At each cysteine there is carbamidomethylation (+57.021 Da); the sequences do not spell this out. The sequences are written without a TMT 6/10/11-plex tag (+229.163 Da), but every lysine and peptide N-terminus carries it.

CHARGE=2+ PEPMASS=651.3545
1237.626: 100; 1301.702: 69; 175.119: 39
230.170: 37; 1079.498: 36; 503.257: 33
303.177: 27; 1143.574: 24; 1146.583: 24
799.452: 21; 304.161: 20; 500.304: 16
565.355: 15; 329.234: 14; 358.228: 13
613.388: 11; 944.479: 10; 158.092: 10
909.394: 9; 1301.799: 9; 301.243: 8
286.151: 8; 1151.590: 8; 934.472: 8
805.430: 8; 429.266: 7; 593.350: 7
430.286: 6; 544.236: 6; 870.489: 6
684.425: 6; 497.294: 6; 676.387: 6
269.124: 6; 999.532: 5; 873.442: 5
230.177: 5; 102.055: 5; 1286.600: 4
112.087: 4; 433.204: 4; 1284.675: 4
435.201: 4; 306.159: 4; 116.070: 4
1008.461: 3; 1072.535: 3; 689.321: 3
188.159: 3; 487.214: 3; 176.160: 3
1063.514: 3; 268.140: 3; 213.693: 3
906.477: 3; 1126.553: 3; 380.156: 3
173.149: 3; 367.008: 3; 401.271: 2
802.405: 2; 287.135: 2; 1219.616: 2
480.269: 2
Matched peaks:
1301.702,precursor
175.119,y1
230.170,tag ion
503.257,y4
303.177,y2
799.452,b6
500.304,b3
358.228,b1
613.388,b4
944.479,y9
158.092,y1-NH3
286.151,y2-NH3
429.266,b2
870.489,b7
684.425,b5
999.532,b8
873.442,y8
102.055,Imm-E
112.087,Imm-R-NH3
689.321,y6
401.271,a2
802.405,y7
What it could be:
1) QAAIADAEQR (secure, 99%)
Mods: only the fixed ones; Molecular formula: C51[13C]4H93N16[15N]O19; Calculated monoisotopic mass: 1300.6938 Da; Error: +0.5 ppm; Intensity explained: 47%; Bonds covered: 9 of 9; Specificity: one end was not made by the enzyme

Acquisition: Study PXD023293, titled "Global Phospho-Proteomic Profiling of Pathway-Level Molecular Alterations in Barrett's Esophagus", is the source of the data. Sample: Homo sapiens. The digest was prepared with trypsin. Data acquired on Q Exactive HF-X. The software merged each recognised isotope cluster into one peak at charge 1.